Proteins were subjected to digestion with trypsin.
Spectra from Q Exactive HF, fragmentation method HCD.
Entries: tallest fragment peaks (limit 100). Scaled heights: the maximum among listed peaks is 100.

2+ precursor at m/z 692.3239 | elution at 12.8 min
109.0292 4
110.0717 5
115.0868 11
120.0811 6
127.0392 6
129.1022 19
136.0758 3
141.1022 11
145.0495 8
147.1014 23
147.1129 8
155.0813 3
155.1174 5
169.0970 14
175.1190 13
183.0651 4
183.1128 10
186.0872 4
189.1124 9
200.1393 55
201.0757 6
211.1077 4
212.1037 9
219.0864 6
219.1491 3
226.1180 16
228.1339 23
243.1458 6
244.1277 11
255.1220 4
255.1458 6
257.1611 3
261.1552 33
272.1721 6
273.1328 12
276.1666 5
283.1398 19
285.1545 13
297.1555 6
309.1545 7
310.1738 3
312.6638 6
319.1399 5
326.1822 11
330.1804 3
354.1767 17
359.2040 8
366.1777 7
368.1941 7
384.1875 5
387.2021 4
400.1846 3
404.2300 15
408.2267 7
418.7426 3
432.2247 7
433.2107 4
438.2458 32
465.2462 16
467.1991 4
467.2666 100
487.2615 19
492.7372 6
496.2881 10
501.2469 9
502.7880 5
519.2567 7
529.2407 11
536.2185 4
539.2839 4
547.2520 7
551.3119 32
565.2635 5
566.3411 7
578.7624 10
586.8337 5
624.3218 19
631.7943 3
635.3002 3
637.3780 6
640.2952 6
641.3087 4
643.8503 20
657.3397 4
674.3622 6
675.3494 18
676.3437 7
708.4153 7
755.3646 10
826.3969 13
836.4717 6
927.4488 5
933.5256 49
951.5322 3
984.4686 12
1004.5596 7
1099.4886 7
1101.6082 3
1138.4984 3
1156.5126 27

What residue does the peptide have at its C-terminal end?
The residue is arginine (R).

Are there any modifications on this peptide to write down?
None.

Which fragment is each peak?
175.12 -> y1 | 272.17 -> y2 | 359.20 -> y3 | 487.26 -> y5 | 624.32 -> y6 | 755.36 -> y7 | 826.40 -> y8 | 927.45 -> y9 | 984.47 -> y10 | 492.74 -> y10++ | 1099.49 -> y11 | 1156.51 -> y12 | 578.76 -> y12++ | 635.30 -> y13++ | 228.13 -> b2 | 285.15 -> b3 | 400.18 -> b4 | 255.15 -> y2-NH3 | 1138.50 -> y12-H2O | 211.11 -> b2-NH3 | 200.14 -> a2 | 257.16 -> a3 | 110.07 -> H immonium

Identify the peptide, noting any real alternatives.
NLGDGTAMHGASPR, probability 99%